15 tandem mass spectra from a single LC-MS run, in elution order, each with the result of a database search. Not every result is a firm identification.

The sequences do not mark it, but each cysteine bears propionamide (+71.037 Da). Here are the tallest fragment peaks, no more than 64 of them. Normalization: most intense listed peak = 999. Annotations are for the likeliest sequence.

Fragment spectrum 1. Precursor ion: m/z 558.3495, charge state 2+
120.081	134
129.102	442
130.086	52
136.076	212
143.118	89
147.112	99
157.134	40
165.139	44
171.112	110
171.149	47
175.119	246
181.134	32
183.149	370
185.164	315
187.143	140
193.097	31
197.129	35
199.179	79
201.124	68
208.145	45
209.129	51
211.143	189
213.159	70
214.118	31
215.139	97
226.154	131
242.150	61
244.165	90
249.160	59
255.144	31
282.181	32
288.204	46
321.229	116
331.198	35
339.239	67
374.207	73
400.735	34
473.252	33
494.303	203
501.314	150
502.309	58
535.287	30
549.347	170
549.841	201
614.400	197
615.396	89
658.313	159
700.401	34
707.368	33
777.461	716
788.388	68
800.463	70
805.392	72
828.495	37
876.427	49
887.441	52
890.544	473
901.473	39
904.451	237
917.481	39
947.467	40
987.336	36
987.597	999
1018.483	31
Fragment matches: Imm-Y 136.076; y1 175.119; int. PI-CO 183.149; int. VI-CO 185.164; b2-H2O 208.145; b2-NH3 209.129; int. PI 211.143; int. VI 213.159; int. NV 214.118; b2 226.154; y2 288.204; b3-H2O 321.229; b3 339.239; int. PIY 374.207; y8 2+ 494.303; y4 501.314; precursor-H2O 2+ 549.347; precursor-NH3 2+ 549.841; y5 614.400; int. PIYINV 700.401; y6 777.461; b7 828.495; y7 890.544; y8 987.597
Suggested sequence: KPIYINVIR
P(correct): 0.99
Next best: none found
Mods: none
Calculated mass: 1114.6863 Da
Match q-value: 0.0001
Protein match: Heparan sulfate 2-O-sulfotransferase 1 (Hs2st1, Q8R3H7)
Location: 156-164

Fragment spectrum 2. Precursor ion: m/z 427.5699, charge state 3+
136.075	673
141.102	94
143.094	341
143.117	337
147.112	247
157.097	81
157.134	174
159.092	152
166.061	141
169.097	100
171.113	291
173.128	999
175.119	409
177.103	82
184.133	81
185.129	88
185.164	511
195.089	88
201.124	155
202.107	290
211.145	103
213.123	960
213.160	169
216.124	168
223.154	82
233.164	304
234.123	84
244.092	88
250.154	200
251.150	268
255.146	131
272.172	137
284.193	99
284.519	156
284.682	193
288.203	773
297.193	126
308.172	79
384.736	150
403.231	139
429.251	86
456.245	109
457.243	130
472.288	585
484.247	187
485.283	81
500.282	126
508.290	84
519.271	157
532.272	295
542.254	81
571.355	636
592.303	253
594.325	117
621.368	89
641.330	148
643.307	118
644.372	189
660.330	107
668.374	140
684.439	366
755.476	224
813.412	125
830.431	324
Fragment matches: a2 173.128; y1 175.119; b2 201.124; y2 288.203; int. LHG 308.172; y3 403.231; y8 2+ 484.247; b5 508.290; y4 532.272; b6 621.368; y5-NH3 643.307; y5 660.330; y7-NH3 813.412; y7 830.431
Suggested sequence: SLLHGLQEDLR
P(correct): 0.99
Next best: none found
Mods: none
Calculated mass: 1279.6884 Da
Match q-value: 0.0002
Protein match: Cadherin-15 (Cdh15, P33146)
Location: 637-647

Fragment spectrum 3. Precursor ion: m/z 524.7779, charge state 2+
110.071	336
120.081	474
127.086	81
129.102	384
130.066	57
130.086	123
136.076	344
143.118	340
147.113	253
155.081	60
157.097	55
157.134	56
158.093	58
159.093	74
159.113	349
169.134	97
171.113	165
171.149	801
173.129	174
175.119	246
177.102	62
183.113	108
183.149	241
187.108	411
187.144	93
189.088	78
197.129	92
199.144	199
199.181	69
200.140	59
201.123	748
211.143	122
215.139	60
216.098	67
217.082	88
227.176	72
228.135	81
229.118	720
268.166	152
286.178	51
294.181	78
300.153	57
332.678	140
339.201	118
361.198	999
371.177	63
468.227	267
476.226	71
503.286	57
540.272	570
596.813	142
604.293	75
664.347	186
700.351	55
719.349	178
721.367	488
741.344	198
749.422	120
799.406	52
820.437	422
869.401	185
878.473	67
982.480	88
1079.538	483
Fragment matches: Imm-F 120.081; y1-H2O 129.102; y1-NH3 130.086; y1 147.113; a2 201.123; b2 229.118; y2 294.181; y5 2+ 332.678; int. PVC 371.177; y3 468.227; y5 664.347; y6 721.367; y7 820.437
Suggested sequence: VEVGPVCFK
P(correct): 0.99
Next best: none found
Mods: only the fixed ones
Calculated mass: 1047.5423 Da
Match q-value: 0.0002
Protein match: Collagen alpha-2(I) chain (Col1a2, Q01149)
Location: 1364-1372

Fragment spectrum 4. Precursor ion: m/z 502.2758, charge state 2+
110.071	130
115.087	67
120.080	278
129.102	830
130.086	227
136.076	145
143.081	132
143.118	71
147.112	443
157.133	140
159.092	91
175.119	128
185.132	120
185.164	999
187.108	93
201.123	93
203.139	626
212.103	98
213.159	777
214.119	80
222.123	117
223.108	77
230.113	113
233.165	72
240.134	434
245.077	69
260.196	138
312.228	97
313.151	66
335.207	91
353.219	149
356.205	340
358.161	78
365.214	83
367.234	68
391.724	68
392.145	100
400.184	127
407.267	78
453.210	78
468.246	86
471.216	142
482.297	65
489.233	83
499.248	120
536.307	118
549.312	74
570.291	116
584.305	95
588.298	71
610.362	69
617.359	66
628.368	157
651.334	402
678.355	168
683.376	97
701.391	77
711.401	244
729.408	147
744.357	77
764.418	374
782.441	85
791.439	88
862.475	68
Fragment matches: Imm-F 120.080; y1-H2O 129.102; y1-NH3 130.086; y1 147.112; b2-H2O 222.123; b2-NH3 223.108; b2 240.134; y2 260.196; b3-H2O 335.207; b3 353.219; int. IDE 358.161; int. DEF 392.145; y3 407.267; b4 468.246; y4 536.307; y5 651.334; b6 744.357; y6 764.418
Suggested sequence: (-17.03)-QKIDEFLK
P(correct): 0.99
Next best: none found
Mods: cyclisation to pyroglutamate on the N-terminus
Calculated mass: 1002.5386 Da
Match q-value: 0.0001

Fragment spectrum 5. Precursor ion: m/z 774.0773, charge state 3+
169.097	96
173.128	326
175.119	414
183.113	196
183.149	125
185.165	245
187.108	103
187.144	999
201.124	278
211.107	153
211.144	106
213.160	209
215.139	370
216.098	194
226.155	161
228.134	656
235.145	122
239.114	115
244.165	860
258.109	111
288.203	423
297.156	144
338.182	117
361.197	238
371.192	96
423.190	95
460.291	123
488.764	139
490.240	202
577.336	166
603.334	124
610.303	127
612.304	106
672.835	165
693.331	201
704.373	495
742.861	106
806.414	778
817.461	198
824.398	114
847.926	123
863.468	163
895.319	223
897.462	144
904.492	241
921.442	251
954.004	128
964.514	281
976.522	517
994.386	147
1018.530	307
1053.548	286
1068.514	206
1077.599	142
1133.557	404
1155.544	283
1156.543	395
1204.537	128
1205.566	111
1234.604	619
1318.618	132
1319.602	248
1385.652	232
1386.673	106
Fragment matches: a2 187.144; b2 215.139; b8-NH3 817.461; y14 2+ 847.926; y15 2+ 897.462; y16 2+ 954.004; y18 2+ 1053.548
Suggested sequence: TIAQLVHAFHTTEAQHQFLK
P(correct): 0.60
Next best: none found
Likely interfering peptide: VSQTDNSITLEWR, 2+, precursor 774.88. Ions: y1 175.119; b2 187.108; y2 361.197; y3 490.240; y5 704.373; y7 904.492; y8 1018.530; y9 1133.557; y10 1234.604

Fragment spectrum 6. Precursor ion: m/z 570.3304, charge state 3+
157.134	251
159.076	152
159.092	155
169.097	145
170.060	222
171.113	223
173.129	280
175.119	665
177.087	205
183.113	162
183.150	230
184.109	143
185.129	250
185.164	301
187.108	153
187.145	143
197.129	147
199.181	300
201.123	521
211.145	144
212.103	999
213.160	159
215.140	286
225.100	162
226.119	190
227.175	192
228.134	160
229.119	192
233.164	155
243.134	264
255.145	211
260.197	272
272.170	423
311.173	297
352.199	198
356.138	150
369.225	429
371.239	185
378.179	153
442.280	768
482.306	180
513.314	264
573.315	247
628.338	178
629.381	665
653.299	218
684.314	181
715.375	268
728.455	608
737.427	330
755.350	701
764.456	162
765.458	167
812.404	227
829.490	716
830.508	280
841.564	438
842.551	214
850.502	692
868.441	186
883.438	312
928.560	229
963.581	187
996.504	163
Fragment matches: y3 2+ 187.145; b2 225.100; y2 260.197; b3 356.138; b7 2+ 378.179; b6 684.314; b7 755.350; y7 841.564; b8 868.441
Suggested sequence: SHMLTNAILVQQIIK
P(correct): 0.99
Next best: none found
Mods: none
Calculated mass: 1707.9706 Da
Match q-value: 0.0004
Protein match: Testis-expressed protein 10 (Tex10, Q3URQ0)
Location: 874-888

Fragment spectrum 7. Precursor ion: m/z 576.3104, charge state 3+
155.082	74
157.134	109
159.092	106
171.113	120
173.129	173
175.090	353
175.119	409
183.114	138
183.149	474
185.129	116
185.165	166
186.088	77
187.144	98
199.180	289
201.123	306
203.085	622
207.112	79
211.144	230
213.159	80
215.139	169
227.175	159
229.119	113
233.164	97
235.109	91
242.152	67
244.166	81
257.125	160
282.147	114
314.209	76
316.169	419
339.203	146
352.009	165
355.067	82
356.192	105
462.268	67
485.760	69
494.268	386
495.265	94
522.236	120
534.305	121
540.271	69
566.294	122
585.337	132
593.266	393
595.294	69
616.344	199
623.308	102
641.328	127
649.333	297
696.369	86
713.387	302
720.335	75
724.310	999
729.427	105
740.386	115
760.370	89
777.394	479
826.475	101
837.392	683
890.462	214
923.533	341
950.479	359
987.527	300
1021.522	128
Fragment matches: y1 175.119; a2 201.123; b2 229.119; int. AGQ 257.125; b3-H2O 282.147; y5-H2O 2+ 316.169; int. PLQ 339.203; int. VAGQ 356.192; y8-CH4SO 2+ 462.268; y8-NH3 2+ 485.760; y8 2+ 494.268; y4 534.305; b6-H2O 566.294; y5-CH4SO 585.337; b7-H2O 623.308; b7 641.328; y5 649.333; b8 740.386; y6-NH3 760.370; y6 777.394; y7-CH4SO 826.475; y7 890.462; y8-CH4SO 923.533; y8 987.527
Suggested sequence: EVAGQVGVPLQDLM(+15.99)VR
P(correct): 0.99
Next best: none found
Mods: oxidation on M14
Calculated mass: 1725.9084 Da
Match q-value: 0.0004

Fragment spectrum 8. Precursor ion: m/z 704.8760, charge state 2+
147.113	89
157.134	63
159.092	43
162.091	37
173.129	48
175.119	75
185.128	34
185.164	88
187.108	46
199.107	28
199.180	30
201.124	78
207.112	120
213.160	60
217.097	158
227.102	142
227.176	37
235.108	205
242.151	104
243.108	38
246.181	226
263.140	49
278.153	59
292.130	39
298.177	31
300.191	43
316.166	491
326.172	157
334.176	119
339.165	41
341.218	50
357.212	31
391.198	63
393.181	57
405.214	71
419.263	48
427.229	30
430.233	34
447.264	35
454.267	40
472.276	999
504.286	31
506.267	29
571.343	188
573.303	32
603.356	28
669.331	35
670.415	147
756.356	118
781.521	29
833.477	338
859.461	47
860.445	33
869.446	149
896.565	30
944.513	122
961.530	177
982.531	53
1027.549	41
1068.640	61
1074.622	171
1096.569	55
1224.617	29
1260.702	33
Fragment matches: y1 147.113; a2 157.134; b2 185.128; y2 278.153; y3 393.181; b4 427.229; y4 506.267; y5 669.331; y6 756.356; y7 869.446; y8 982.531; y9 1096.569; y10 1224.617
Suggested sequence: LAQNILSYLDMK
P(correct): 0.90
Next best: none found
Mods: none
Calculated mass: 1407.7432 Da
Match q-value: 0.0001
Protein match: BAG family molecular chaperone regulator 5 (Bag5, Q8CI32)
Location: 430-441
Likely interfering peptide: FSVLQYVVPEVK, 2+, precursor 704.40. Ions: b2 235.108; y2 246.181; b3 334.176; y4 472.276; y5 571.343; y6 670.415; y7 833.477; y8 961.530; y9 1074.622

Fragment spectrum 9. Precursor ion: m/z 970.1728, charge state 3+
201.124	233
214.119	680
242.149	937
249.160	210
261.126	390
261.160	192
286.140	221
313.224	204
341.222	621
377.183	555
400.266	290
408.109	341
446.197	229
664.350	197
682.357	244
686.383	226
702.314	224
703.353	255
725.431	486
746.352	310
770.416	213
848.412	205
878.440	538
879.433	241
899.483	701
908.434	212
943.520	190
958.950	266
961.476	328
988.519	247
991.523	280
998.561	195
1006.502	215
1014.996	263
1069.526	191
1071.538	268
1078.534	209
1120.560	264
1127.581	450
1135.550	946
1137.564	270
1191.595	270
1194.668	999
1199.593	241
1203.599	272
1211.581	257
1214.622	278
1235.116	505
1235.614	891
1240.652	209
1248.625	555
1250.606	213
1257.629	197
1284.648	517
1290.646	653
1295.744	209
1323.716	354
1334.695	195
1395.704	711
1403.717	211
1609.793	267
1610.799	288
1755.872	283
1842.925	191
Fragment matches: b3 242.149; int. EVG 286.140; a4 313.224; b4 341.222; y3 400.266; y8 899.483; y17 2+ 1014.996; y18 2+ 1071.538; y19 2+ 1135.550; y20 2+ 1199.593; y10 1214.622; y21 2+ 1235.116; y21 2+ 13C 1235.614; y22 2+ 1284.648
Suggested sequence: AVAVVAQQLLSQGEHYWEVEVGDKPR
P(correct): 0.90
Next best: none found
Mods: none
Calculated mass: 2907.4879 Da
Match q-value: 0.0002
Protein match: Tripartite motif-containing protein 72 (Trim72, Q1XH17)
Location: 331-356

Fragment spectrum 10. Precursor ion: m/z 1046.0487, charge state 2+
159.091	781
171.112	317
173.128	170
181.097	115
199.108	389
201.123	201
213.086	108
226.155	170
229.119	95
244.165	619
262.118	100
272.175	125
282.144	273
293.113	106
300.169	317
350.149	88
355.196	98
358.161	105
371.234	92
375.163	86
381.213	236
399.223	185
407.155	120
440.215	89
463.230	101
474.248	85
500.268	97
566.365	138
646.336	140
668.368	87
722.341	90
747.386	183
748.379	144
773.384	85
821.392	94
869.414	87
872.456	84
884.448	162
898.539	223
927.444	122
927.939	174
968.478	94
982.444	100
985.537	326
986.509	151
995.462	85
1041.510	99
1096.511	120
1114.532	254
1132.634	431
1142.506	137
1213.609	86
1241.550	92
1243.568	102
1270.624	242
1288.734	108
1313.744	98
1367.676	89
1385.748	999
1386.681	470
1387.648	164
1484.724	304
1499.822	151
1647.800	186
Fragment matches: Imm-W 159.091; a2 272.175; b2 300.169; y3-NH3 371.234; b3 463.230; y8 898.539; y10 1132.634; y12 1288.734; y14 1499.822
Suggested sequence: LWYENPGVFSPAQLTQLK
P(correct): 0.45
Next best: LWYENPGVFSPAQLTQIK (0.45)
Mass alone cannot separate the I and L versions.
Likely interfering peptide: TPTVTCVVVDVGHDFPDVQFNWYVDGVETHTATTEPK, 4+, precursor 1044.50. Ions: b2 199.108; y2 244.165; b4 399.223; b5 500.268; y6 646.336; y7 747.386; b7 773.384; b8 872.456; y8 884.448; y10 1114.532; y11 1213.609; y12 1270.624; y14 1484.724

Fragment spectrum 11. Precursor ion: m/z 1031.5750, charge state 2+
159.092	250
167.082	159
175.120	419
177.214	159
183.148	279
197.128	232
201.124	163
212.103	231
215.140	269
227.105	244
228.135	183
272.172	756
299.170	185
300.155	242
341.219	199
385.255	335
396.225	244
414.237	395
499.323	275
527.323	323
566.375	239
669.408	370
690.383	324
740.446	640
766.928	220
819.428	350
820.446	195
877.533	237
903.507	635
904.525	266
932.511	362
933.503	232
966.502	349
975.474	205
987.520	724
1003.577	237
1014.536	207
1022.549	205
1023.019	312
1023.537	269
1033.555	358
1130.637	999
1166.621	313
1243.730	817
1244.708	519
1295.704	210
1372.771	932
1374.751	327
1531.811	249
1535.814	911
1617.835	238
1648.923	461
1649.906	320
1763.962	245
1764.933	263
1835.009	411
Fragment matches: y1 175.120; int. VQ 228.135; y2 272.172; int. ADL 300.155; int. LVQ 341.219; y3 385.255; b4-H2O 396.225; b4 414.237; a5 499.323; b5 527.323; y6 669.408; b6 690.383; y7 740.446; b7 819.428; y8 903.507; a8 904.525; b8 932.511; b9-NH3 1014.536; precursor-H2O 2+ 1022.549; y10 1130.637; y11 1243.730; y12 1372.771; y13 1535.814; y14 1648.923; y15 1763.962
Suggested sequence: KVADLYELVQYAGNIIPR
P(correct): 0.90
Next best: none found
Mods: none
Calculated mass: 2061.1259 Da
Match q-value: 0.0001
Protein match: Vacuolar protein sorting-associated protein 35 (Vps35, Q9EQH3)
Location: 90-107

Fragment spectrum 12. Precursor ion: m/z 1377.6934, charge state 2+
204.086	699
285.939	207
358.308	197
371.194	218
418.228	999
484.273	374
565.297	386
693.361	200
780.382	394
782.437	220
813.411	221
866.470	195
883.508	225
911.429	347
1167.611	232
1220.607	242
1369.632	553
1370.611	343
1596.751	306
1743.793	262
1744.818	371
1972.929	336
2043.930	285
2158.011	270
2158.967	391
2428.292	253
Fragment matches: int. LQE 371.194; y4 418.228; b4 484.273; y5 565.297; y6 693.361; y7 780.382; b7 782.437; b8-NH3 866.470; y8 911.429; y12 1369.632; y14 1596.751; y15 1743.793; y17 1972.929; y18 2043.930; y19 2158.011
Suggested sequence: LLQELNATQFNITDEIMSQFPSSK
P(correct): 0.90
Next best: none found
Mods: none
Calculated mass: 2753.3582 Da
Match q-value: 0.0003
Protein match: Transforming growth factor beta-1-induced transcript 1 protein (Tgfb1i1, Q62219)
Location: 96-119

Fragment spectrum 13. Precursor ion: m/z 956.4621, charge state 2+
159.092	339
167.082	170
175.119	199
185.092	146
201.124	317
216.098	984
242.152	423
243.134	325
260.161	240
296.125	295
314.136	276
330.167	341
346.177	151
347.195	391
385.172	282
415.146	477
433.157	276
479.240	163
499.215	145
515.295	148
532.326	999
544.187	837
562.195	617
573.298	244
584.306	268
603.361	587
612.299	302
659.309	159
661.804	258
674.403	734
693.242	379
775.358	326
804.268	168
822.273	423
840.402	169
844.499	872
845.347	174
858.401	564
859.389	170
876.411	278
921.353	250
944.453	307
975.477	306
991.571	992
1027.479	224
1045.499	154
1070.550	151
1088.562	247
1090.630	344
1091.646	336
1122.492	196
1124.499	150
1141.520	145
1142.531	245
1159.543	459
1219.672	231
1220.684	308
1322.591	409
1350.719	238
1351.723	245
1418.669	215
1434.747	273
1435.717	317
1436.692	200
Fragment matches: y1 175.119; int. GIA 242.152; b4-H2O 415.146; b4 433.157; y4-NH3 515.295; y4 532.326; b5-H2O 544.187; b5 562.195; y5 603.361; y6 674.403; b6 693.242; b7-H2O 804.268; b7 822.273; y8 844.499; b8 921.353; y9 991.571; y10 1090.630; y11 1219.672; y11 13C 1220.684; y12 1350.719; y12 13C 1351.723
Suggested sequence: (+42.01)-SSDTEMEVFGIAAPFLR
P(correct): 0.99
Next best: none found
Mods: acetylation on the N-terminus
Calculated mass: 1910.9084 Da
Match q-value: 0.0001
Protein match: Myosin-3 (Myh3, P13541)
Location: 2-18

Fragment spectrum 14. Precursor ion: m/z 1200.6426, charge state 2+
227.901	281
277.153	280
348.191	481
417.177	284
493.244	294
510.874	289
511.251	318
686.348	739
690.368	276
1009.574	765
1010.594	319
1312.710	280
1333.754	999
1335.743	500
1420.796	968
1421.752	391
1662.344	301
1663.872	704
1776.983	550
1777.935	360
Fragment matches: b2 277.153; int. SFL 348.191; b4-H2O 493.244; b4 511.251; y6 686.348; y9 1009.574; y12 1333.754; y13 1420.796; y15 1663.872; y16 1776.983
Suggested sequence: LYSFLLNESPLNPLLASFFSK
P(correct): 0.90
Next best: none found
Mods: none
Calculated mass: 2399.2777 Da
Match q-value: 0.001
Protein match: Serine/threonine-protein phosphatase 6 regulatory subunit 3 (Ppp6r3, Q922D4)
Location: 106-126

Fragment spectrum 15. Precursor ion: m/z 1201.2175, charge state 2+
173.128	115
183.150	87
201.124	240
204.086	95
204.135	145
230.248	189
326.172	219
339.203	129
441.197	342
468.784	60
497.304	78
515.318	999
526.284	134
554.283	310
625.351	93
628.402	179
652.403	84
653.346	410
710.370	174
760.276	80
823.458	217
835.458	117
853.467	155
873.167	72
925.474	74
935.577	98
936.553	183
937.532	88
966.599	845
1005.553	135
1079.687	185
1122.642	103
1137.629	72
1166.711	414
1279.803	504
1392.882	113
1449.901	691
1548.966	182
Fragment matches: a2 173.128; b2 201.124; y2 204.135; int. PLD 326.172; int. PLQ 339.203; int. PLDD 441.197; y5-H2O 497.304; y5 515.318; int. PLDDL 554.283; b6 625.351; y6 628.402; int. PLDDLV 653.346; b8-H2O 835.458; b8 853.467; y9 966.599; y10 1079.687; b11 1122.642; y11 1166.711; y12 1279.803; y13 1392.882; y14 1449.901; y15 1548.966
Suggested sequence: SLVPLDDLVGIISLPLQIPTLGK
P(correct): 0.99
Next best: none found
Mods: none
Calculated mass: 2400.4243 Da
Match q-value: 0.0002
Protein match: Ryanodine receptor 1 (Ryr1, E9PZQ0)
Location: 2460-2482

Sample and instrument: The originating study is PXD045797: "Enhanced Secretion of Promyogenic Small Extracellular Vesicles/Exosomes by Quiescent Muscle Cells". organism=Mus musculus. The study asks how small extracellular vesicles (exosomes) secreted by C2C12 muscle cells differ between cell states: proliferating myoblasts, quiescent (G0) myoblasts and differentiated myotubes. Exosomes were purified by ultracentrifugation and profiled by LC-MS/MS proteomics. Conditions of this sample: strain: C2C12A2 myoblast subclone; material: small extracellular vesicles (exosomes) from culture supernatant; extract: ultracentrifugation exosome pellet, SDS-PAGE in-gel trypsin digest. Digestion was done with trypsin. The instrument was Orbitrap Exploris 240, and the fragmentation method was HCD.